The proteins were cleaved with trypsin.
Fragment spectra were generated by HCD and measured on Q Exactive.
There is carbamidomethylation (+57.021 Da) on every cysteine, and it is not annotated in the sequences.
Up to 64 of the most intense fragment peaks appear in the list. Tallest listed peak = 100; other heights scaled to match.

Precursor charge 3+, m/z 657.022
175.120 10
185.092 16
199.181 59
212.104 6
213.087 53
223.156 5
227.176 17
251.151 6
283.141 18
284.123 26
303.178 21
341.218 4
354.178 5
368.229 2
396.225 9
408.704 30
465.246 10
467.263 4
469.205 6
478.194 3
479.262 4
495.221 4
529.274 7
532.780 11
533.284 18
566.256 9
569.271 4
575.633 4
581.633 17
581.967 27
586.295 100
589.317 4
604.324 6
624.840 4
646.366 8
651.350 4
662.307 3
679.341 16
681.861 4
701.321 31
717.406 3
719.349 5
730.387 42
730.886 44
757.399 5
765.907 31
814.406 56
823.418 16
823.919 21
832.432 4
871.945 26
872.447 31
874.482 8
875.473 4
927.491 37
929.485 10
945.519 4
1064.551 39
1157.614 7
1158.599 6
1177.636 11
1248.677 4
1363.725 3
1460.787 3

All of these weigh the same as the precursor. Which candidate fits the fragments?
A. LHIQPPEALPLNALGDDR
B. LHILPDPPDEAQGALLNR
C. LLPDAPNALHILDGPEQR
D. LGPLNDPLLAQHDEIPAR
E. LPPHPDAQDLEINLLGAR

C, which is LLPDAPNALHILDGPEQR.

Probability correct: 99%
Labelled peaks:
y1 175.120
int PD-28 185.092
a2 199.181
int PN 212.104
int PD 213.087
int LH-28 223.156
b2 227.176
int LH 251.151
int APN 283.141
int PDA 284.123
y2 303.178
int APNA 354.178
int PNAL 396.225
int HILD 479.262
int PDAPN 495.221
y4 529.274
y9(2+) 532.780
int PNALH 533.284
int PDAPNA 566.256
y5-17 569.271
y16(3+) 581.633
y16(3+)+i 581.967
y5 586.295
y10(2+) 589.317
y11(2+) 624.840
int PNALHI 646.366
prec-17(3+) 651.350
y12(2+) 681.861
y6 701.321
y13(2+) 730.387
y13(2+)+i 730.886
y14-17(2+) 757.399
y14(2+) 765.907
y7 814.406
y15(2+) 823.418
y15(2+)+i 823.919
y16(2+) 871.945
y16(2+)+i 872.447
y8 927.491
y9 1064.551
y10 1177.636
y11 1248.677